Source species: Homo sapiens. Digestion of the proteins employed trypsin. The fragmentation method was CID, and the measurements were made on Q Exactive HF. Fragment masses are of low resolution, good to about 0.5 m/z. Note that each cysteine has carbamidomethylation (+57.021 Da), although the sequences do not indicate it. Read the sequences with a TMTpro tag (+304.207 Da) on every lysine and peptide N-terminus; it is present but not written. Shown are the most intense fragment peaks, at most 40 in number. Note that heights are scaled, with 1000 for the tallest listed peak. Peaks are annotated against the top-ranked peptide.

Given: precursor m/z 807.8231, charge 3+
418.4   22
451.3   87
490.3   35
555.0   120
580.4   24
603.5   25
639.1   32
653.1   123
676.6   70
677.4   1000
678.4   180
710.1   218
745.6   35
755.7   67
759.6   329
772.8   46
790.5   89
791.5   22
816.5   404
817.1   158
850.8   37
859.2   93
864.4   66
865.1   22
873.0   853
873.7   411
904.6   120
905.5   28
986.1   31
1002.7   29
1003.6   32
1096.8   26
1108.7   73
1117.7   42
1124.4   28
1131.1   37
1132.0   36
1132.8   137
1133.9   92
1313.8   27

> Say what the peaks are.
451.3 y1 +K, 580.4 y2 +E, 677.4 y3 +P, 790.5 y4 +I, 904.6 y5 +N, 1003.6 y6 +V, 1117.7 y7 +N, 1313.8 y9 +PV, 1002.7 y12 2+ +KEE, 418.4 b1 +I, 490.3 b3 2+ +KE, 1108.7 b4 +E, 555.0 b4 2+, 603.5 b5 2+ +P, 653.1 b6 2+ +V, 710.1 b7 2+ +N, 759.6 b8 2+ +V, 816.5 b9 2+ +N, 873.0 b10 2+ +I, 986.1 b12 2+ +PE, 678.4 y3 isotope, 791.5 y4 isotope, 905.5 y5 isotope

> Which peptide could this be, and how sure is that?
IKEEPVNVNIPEK
Probability correct: 99%

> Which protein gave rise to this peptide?
Lysine-specific demethylase RSBN1L (RSBN1L, Q6PCB5), residues 762 to 774.

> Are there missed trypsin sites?
Missed cleavages: 1; C-terminal to K2.